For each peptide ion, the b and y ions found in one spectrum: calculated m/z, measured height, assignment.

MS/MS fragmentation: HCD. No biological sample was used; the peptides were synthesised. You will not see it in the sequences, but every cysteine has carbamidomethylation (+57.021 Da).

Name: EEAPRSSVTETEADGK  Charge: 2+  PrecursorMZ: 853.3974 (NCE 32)
147.113 17 y1
204.134 100 y2
259.092 8 b2
319.161 54 y3
390.198 39 y4
519.241 15 y5
594.281 6 b11 2+
620.289 20 y6
688.836 15 y13 2+
724.355 43 y14 2+
749.331 10 y7
788.876 17 y15 2+
850.379 11 y8
856.416 20 b8
957.464 20 b9
1086.506 34 b10
1187.554 15 b11
1316.596 43 b12
1387.634 16 b13
1502.661 65 b14
1559.682 19 b15

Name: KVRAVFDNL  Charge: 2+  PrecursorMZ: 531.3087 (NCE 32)
132.102 26 y1
228.171 2 b2
246.145 21 y2
277.692 5 b5 2+
351.227 15 b6 2+
361.172 4 y3
384.272 9 b3
408.740 49 b7 2+
455.309 7 b4
465.761 38 b8 2+
508.240 2 y4
554.377 38 b5
701.446 38 b6
816.473 100 b7
834.447 14 y7
930.516 49 b8
933.515 11 y8

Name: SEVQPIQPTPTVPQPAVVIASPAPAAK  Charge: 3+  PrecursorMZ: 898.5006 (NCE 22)
147.113 5 y1
217.082 6 b2
386.240 8 y4
444.209 21 b4
554.330 28 y6
596.358 45 y13 2+
641.362 48 y7
654.346 17 b6
708.914 100 y15 2+
712.399 45 y8
782.404 49 b7
825.483 39 y9
857.499 22 y18 2+
924.551 41 y10
956.549 48 y20 2+
1020.578 18 y21 2+
1023.620 8 y11
1125.646 18 y23 2+
1191.710 40 y13
1277.674 65 b12
1416.821 22 y15
1502.785 25 b14

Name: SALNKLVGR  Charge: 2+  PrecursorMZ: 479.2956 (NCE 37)
159.076 42 b2
175.119 24 y1
232.140 23 y2
272.160 14 b3
286.698 8 y5 2+
331.209 53 y3
343.719 18 y6 2+
386.203 2 b4
400.261 12 y7 2+
435.780 9 y8 2+
444.293 96 y4
514.298 2 b5
572.388 62 y5
627.382 4 b6
686.431 100 y6
726.451 1 b7
799.515 37 y7
870.552 2 y8

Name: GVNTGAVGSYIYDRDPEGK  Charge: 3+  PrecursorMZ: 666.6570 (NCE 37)
136.074 37 immonium Y
147.113 16 y1
157.097 42 b2
204.134 66 y2
271.140 13 b3
333.177 10 y3
351.182 3 y6 2+
372.188 7 b4
408.696 1 y7 2+
429.209 1 b5
430.230 100 y4
490.228 5 y8 2+
500.246 3 b6
545.257 4 y5
546.770 4 y9 2+
628.301 7 y10 2+
671.817 6 y11 2+
700.328 28 y12 2+
701.358 35 y6
749.862 14 y13 2+
785.381 4 y14 2+
813.892 10 y15 2+
816.385 21 y7
864.415 4 y16 2+
921.437 2 y17 2+
926.429 3 b18 2+
979.448 60 y8
1092.532 34 y9
1255.595 19 y10
1297.606 1 b13
1342.627 10 y11
1399.649 33 y12
1498.717 7 y13

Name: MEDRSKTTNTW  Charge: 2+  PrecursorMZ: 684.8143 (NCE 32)
205.097 49 y1
261.090 25 b2
306.145 93 y2
475.224 25 b8 2+
497.259 17 y8 2+
554.773 43 y9 2+
582.769 79 b10 2+
619.250 13 b5
622.283 10 y5
747.345 65 b6
848.393 39 b7
949.441 40 b8
1063.484 100 b9
1108.538 13 y9
1164.531 18 b10
1237.581 11 y10

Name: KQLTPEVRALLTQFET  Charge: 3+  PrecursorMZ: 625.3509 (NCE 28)
120.066 34 y1
249.108 6 y2
257.161 3 b2
370.245 5 b3
396.177 6 y3
471.293 8 b4
476.782 2 b8 2+
512.301 3 b9 2+
524.235 1 y4
568.345 1 b5
568.843 16 b10 2+
625.385 45 b11 2+
675.909 25 b12 2+
697.388 3 b6
739.938 100 b13 2+
796.456 1 b7
813.472 40 b14 2+
877.994 21 b15 2+
1136.679 1 b10
1249.763 1 b11